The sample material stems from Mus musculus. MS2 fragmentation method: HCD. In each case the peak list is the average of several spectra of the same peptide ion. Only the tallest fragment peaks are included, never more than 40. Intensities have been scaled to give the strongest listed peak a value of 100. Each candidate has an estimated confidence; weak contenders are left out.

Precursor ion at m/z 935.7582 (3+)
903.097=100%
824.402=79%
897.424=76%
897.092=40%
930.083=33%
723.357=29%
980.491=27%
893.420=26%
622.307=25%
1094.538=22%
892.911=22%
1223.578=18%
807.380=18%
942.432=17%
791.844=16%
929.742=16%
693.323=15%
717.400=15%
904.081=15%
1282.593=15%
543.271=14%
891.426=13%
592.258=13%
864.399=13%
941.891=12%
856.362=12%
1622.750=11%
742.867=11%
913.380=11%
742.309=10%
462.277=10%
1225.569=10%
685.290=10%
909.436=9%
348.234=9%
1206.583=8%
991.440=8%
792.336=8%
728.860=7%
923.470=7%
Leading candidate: (itraq4)-LSSERPS(ph)SDGEGGVENGVTTC(cam)NGK(itraq4) (50%) / (itraq4)-LSSERPSS(ph)DGEGGVENGVTTC(cam)NGK(itraq4) (45%)
Protein match: Actin filament-associated protein 1 (Afap1, Q80YS6) | Residues: 277-300 | Protein's organism: Mus musculus
Fragment annotation (top candidate): y2 (348.234) | y3 (462.277) | y4 (622.307) | y5 (723.357) | y6 (824.402) | y7 (923.470) | y8 (980.491) | y9 (1094.538) | y10 (1223.578) | y15 (1622.750) | b5 (717.400) | b9^2 (592.258) | b11^2 (685.290) | b13^2 (742.309) | b14^2 (791.844) | b15^2 (856.362) | b16^2 (913.380) | b17^2 (941.891) | b18^2 (991.440) | y6-NH3 (807.380) | b13-H3PO4^2 (693.323) | b16-H3PO4^2 (864.399) | b17-H3PO4^2 (892.911) | b18-H3PO4^2 (942.432) | precursor-H3PO4^3 (903.097) | precursor-H2O^3 (929.742) | precursor-NH3^3 (930.083) | b14^2 iso1 (792.336) | b17-H3PO4^2 iso1 (893.420)